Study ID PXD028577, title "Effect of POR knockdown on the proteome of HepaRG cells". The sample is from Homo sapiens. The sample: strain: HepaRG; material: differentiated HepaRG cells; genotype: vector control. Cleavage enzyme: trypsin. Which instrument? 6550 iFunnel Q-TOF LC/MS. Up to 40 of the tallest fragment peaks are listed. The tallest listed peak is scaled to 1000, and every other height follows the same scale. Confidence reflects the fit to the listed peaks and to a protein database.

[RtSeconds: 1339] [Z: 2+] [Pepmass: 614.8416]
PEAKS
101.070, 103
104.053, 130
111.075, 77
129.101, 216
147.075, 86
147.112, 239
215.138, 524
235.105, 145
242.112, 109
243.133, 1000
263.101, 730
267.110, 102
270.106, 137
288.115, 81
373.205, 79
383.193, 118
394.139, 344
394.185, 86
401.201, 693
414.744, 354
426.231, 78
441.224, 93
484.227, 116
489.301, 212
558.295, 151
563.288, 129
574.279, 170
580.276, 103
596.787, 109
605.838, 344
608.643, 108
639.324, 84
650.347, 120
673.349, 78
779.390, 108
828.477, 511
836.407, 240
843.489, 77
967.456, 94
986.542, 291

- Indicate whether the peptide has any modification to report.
  Nope.

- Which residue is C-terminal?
  That is lysine (K).

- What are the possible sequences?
  IEGTPLETIQK 0.99

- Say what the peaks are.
  147.11 (y1), 489.30 (y4), 828.48 (y7), 414.74 (y7++), 986.54 (y9), 558.30 (y10++), 243.13 (b2), 401.20 (b4), 129.10 (y1-H2O), 383.19 (b4-H2O), 215.14 (a2), 373.21 (a4), 605.84 (p-H2O++), 270.11 (internal EGT-H2O), 288.12 (internal EGT), 101.07 (immonium Q)
Probably co-isolated: DFMYVSQDPK (2+, m/z 615.28): 263.10 (b2), 394.14 (b3), 574.28 (y5), 673.35 (y6), 836.41 (y7), 967.46 (y8)